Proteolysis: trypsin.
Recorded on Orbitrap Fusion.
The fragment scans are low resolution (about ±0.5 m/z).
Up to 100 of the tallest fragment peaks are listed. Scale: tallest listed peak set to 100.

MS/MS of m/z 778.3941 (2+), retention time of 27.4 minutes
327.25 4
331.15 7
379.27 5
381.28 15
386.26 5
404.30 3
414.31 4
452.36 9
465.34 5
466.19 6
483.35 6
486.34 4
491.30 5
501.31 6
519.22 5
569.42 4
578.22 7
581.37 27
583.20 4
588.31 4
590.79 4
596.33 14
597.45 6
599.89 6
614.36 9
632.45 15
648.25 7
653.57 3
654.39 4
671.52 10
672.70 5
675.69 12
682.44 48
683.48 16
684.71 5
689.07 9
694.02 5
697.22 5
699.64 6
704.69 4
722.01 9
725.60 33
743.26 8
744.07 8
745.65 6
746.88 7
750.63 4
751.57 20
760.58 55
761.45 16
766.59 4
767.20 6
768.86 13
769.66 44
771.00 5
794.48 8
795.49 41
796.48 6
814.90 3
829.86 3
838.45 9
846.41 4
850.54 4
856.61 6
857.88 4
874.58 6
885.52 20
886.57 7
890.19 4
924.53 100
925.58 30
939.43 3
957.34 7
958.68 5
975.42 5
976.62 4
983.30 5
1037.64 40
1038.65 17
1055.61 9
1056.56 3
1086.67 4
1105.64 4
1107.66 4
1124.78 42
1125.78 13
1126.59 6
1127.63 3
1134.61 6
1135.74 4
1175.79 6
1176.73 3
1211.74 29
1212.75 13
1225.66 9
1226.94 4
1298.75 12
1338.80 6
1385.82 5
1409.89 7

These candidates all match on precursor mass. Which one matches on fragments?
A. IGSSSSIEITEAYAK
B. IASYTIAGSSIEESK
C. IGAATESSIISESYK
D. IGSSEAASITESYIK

IGSSSSIEITEAYAK, choice A. b and y ions that find a matching peak: 20 for A, 2 for B, 4 for C and 5 for D.

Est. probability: 0.99
Peaks accounted for: 924.53: y8; 682.44: y6; 769.66: parent-18^2+; 1124.78: y10; 795.49: y7; 1037.64: y9; 925.58: y8 M+1; 1211.74: y11; 581.37: y5; 1038.65: y9 M+1; 761.45: b8; 683.48: y6 M+1; 632.45: b7; 381.28: y3; 1212.75: y11 M+1; 1125.78: y10 M+1; 1298.75: y12; 614.36: b7-18; 452.36: y4; 722.01: y14^2+; 1409.89: b14; 856.61: b9-18; 1175.79: b12; 501.31: b6-18; 874.58: b9; 796.48: y7 M+1; 1338.80: b13; 1385.82: y13; 491.30: a6; 519.22: b6; 327.25: b4-18; 414.31: b5-18; 1086.67: b11-18; 1107.66: y10-17; 404.30: a5; 1176.73: b12 M+1